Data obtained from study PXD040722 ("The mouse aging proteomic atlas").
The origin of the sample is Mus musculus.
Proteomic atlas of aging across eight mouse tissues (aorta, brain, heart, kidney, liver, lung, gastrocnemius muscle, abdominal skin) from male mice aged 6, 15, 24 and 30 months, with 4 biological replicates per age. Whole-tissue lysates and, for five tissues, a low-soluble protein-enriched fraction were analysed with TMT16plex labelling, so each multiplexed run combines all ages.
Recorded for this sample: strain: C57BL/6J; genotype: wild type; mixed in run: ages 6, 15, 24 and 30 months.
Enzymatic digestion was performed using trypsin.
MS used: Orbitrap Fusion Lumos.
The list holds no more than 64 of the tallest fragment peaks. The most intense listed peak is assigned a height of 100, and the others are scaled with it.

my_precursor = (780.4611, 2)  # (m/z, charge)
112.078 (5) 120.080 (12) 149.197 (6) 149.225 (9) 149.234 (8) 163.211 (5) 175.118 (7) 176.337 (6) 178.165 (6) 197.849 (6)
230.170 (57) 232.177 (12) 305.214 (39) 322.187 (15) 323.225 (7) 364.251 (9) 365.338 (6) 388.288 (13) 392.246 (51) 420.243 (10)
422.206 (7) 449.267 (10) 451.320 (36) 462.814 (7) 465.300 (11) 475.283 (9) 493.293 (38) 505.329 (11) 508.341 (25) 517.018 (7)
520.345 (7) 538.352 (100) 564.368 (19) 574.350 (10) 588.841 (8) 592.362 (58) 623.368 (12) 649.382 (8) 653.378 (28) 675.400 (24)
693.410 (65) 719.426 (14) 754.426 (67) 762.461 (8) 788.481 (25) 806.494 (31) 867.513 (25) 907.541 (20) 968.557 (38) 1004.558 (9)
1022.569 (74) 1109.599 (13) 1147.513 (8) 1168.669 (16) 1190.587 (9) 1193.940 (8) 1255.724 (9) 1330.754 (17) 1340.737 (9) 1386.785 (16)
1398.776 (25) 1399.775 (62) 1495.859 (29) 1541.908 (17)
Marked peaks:
305.214 cleaved tag
364.251 a1
392.246 b1
451.320 y1
465.300 a2
475.283 b2-H2O
493.293 b2
520.345 y2-H2O
538.352 y2
564.368 a3
574.350 b3-H2O
592.362 b3
653.378 y3
675.400 b4-H2O
693.410 b4
754.426 y4
788.481 b5-H2O
806.494 b5
867.513 y5
907.541 b6
968.557 y6
1004.558 b7-H2O
1022.569 b7
1109.599 b8
1168.669 y8
Proposed sequence: [+304.2071]-STVTITDSK[+304.2071] (0.99)
Formula: C55[13C]14H120N12[15N]4O23 | Source protein: Titin (Ttn, A2ASS6) | Taxon: Mus musculus | Precursor neutral mass: 1558.908 Da